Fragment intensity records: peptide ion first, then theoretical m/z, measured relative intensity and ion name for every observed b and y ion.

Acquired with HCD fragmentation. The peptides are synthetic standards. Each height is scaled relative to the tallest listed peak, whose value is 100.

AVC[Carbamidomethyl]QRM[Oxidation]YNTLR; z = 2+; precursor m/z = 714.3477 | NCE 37
171.113 15.43 b2
175.119 100.00 y1
288.203 9.74 y2
331.143 14.50 b3
389.251 16.83 y3
503.294 17.08 y4
615.303 24.98 b5
666.357 32.25 y5

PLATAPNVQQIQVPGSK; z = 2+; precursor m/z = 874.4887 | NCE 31
147.113 2.10 y1
211.144 25.05 b2
234.145 4.10 y2
282.181 33.13 b3
291.166 3.42 y3
383.229 16.32 b4
388.219 100.00 y4
454.266 22.58 b5
487.287 10.36 y5
615.346 7.82 y6
647.859 15.82 y12 2+
665.362 2.15 b7
683.378 4.51 y13 2+
728.430 6.47 y7
733.902 0.85 y14 2+
764.430 4.84 b8
856.489 7.04 y8
892.489 2.86 b9
984.547 9.69 y9
1020.547 4.05 b10
1083.616 4.26 y10
1133.631 3.85 b11
1197.659 2.78 y11
1261.690 5.31 b12
1294.711 62.11 y12
1360.758 8.40 b13
1365.749 12.01 y13
1466.796 8.05 y14
1537.833 5.55 y15

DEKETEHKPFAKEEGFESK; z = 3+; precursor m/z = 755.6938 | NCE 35
147.113 39.38 y1
234.145 100.00 y2
245.077 17.59 b2
363.187 11.35 y3
373.172 8.99 b3
435.185 5.14 b7 2+
477.232 7.53 y8 2+
499.233 29.98 b8 2+
502.214 27.88 b4
510.256 4.78 y4
512.751 5.30 y9 2+
547.759 2.81 b9 2+
567.277 28.05 y5
586.285 9.37 y10 2+
603.262 6.93 b5
621.293 5.43 b10 2+
634.812 67.38 y11 2+
656.812 4.26 b11 2+
696.320 25.37 y6
698.859 16.05 y12 2+
720.859 4.53 b12 2+
732.305 6.93 b6
767.388 7.81 y13 2+
825.362 37.40 y7
849.902 3.11 b14 2+
869.364 24.23 b7
878.413 5.56 b15 2+
882.434 20.85 y15 2+
946.955 17.18 y16 2+
953.457 23.30 y8
997.458 23.30 b8
1011.002 6.92 y17 2+
1016.468 5.47 b17 2+
1024.495 26.05 y9
1171.563 11.91 y10
1268.616 52.78 y11
1396.711 3.20 y12

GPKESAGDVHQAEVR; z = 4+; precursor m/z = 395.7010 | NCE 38
155.081 15.50 b2
175.119 54.44 y1
274.187 69.87 y2
283.176 12.71 b3
370.196 59.67 y6 2+
403.230 8.31 y3
412.219 11.09 b4
419.730 18.76 y7 2+
474.267 55.18 y4
499.251 21.79 b5
505.754 17.36 y9 2+
602.326 100.00 y5
739.385 42.80 y6